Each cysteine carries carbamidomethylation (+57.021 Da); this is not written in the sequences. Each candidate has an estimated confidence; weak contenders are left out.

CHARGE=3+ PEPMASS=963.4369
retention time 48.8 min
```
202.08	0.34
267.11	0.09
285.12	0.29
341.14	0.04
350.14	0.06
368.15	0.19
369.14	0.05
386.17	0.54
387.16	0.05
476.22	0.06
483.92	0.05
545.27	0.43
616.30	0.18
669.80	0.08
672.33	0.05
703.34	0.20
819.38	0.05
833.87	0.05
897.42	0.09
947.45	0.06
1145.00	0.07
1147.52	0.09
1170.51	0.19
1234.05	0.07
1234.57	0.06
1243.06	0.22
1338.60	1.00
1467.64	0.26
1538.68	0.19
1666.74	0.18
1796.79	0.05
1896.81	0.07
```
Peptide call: NSTTPVGSTFTEGAAEPASGEGHSAPSADR
Est. probability: 0.90
Modifications: none | Chemical formula: C118H182N36O49 | Calculated mass: 2887.2856 Da | Error: +1.1 ppm | Matched intensity: 82% | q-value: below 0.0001 | Measured neutral mass: 2887.289 Da | Order taken from the database: N1-S2, P5-V6, G7-F10, T11-E12, G13-A14, P17-A18, S19-E21, G22-H23, P26-R30
Peak labels:
b2	202.08
b3-H2O	285.12
b4-H2O	386.17
y5	545.27
y6	616.30
y14++	669.80
y7	703.34
y18++	833.87
y9	897.42
y24++	1145.00
y12	1170.51
y26-H2O++	1234.05
y26++	1243.06
y14	1338.60
y15	1467.64
y16	1538.68
y18	1666.74
y20	1896.81

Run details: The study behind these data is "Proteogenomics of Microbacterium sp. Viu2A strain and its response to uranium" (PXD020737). Sample origin: Microbacterium sp. Sample conditions: strain: Viu2A. Proteins were subjected to digestion with trypsin. The instrument was Q Exactive HF.